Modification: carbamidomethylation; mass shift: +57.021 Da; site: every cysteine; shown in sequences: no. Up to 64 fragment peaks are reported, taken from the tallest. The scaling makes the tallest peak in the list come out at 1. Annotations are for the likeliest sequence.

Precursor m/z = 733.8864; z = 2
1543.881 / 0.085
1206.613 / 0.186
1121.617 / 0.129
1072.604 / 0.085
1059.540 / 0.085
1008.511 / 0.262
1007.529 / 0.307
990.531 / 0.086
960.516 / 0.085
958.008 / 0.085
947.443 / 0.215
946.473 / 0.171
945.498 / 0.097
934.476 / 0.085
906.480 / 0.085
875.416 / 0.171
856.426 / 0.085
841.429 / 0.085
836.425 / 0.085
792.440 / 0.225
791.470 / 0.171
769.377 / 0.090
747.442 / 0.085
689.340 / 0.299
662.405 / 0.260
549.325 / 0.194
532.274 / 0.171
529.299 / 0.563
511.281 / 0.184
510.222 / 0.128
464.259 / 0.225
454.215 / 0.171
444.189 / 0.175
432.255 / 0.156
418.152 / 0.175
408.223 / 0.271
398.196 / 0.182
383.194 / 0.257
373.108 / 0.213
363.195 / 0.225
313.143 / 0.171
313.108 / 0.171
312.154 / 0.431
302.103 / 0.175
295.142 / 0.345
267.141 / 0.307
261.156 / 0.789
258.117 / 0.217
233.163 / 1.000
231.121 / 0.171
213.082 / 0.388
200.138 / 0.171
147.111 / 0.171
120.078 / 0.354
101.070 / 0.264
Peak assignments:
* 147.111 = y1
* 233.163 = a2
* 261.156 = b2
* 383.194 = internal PDVA
* 408.223 = b3
* 432.255 = y4
* 511.281 = y5-H2O
* 529.299 = y5
* 689.340 = y6
* 875.416 = y7
* 1059.540 = y9
* 1206.613 = y10
Suggested sequence: IFFIAWCPDVAK
Certainty: almost certain
Alternative assignments: nothing close
Modified residues: only the fixed ones; Chemical formula: C72H103N15O16S; Calculated monoisotopic mass: 1465.7428 Da; Error: +10.5 ppm; Share of listed intensity explained: 34%; Bond coverage: 7 of 11; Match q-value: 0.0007; Neutral mass: 1465.758 Da; Stretches of unproven order: I1-F2, I4-A5, D9-A11

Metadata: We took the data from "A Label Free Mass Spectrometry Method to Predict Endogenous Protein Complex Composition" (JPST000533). The sample under study is from Arabidopsis thaliana. The proteins had been digested by trypsin.